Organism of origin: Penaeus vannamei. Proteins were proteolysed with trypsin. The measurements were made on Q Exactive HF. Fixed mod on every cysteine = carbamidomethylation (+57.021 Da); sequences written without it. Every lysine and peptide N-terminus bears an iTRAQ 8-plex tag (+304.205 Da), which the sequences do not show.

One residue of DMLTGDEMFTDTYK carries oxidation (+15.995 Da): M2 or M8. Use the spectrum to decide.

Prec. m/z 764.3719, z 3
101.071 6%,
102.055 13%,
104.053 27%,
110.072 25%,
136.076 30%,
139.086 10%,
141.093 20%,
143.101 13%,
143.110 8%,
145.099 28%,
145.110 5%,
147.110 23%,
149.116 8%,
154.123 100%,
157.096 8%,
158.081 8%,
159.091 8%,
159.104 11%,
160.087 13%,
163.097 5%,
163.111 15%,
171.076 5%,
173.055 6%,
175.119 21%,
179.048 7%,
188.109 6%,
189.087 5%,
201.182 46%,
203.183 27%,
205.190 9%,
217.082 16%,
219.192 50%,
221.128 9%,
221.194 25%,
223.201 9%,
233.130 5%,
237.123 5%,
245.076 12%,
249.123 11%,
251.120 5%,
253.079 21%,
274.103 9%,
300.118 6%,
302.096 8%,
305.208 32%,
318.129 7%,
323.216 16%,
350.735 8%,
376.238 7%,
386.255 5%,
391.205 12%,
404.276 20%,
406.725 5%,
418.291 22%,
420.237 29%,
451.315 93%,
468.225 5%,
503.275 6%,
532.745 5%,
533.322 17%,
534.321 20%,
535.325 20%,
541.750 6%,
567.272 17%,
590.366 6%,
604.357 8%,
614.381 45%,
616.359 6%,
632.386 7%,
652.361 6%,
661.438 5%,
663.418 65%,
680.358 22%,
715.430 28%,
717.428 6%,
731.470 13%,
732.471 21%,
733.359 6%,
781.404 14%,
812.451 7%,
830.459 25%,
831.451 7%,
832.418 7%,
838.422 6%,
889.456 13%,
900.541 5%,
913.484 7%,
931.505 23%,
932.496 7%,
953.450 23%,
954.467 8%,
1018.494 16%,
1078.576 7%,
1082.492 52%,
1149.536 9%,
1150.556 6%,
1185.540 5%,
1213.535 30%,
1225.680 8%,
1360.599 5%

Take b3 at 680.358, b6 at 953.450 and b7 at 1082.492: this evidence fits M2 and not M8. Localized to M2: DM[+15.9949]LTGDEMFTDTYK.

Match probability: 0.99
Fragment assignments:
ion	m/z
imm E	102.06
imm M	104.05
imm Y	136.08
TGD internal	274.10
TDT-18 internal	300.12
GDE internal	302.10
TDT internal	318.13
y4-18^2	406.73
b1	420.24
y1	451.32
b2-64	503.28
b2	567.27
y2	614.38
b3-64	616.36
a3	652.36
b3	680.36
y3	715.43
b4	781.40
y4-18	812.45
y4	830.46
b5	838.42
b6-64	889.46
y5-18	913.48
y5	931.51
b6	953.45
b7-64	1018.49
y6	1078.58
b7	1082.49
b8-64	1149.54
a8	1185.54
b8	1213.54
b9	1360.60